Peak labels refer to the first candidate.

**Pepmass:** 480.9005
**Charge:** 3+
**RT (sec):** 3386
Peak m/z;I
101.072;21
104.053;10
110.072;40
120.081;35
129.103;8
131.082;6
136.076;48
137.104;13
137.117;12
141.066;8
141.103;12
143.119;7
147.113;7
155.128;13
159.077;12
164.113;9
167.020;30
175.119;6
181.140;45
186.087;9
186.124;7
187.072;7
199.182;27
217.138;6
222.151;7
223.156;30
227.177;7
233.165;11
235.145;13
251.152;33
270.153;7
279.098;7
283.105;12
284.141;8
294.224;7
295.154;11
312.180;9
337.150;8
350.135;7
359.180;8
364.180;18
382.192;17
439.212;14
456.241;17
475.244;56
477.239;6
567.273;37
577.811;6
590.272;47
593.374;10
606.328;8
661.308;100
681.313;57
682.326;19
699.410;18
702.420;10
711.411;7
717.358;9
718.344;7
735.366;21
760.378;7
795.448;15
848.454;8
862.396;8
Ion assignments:
m/z 661.308: y5
m/z 681.313: b6
m/z 475.244: y3
m/z 136.076: immonium Y
m/z 590.272: y4
m/z 181.140: y1
m/z 110.072: immonium H
m/z 567.273: b5
m/z 251.152: b2
m/z 223.156: a2
m/z 101.072: immonium Q
m/z 364.180: b3-18
m/z 382.192: b3
m/z 439.212: b4
m/z 159.077: internal AD-28
m/z 295.154: y2-17
m/z 104.053: immonium M
m/z 312.180: y2
m/z 186.087: internal GQ
m/z 164.113: y1-17
m/z 284.141: b5(2+)
m/z 350.135: internal ADY
m/z 187.072: internal AD
m/z 279.098: internal DY
m/z 760.378: y6
Interpretation: HIMGQNVADYMR(+6.02), probability 99%
Elemental formula: C54[13C]6H95N19O18S2 | Explained intensity: 60% | Bonds covered: 10 of 11 | Protein: Large ribosomal subunit protein uL18 (RPL5, P46777) | Order taken from the database: H1-I2

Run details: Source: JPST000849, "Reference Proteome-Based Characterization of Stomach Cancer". Species of origin: Homo sapiens. Proteolytic enzyme: trypsin. Acquisition: HCD on Q Exactive.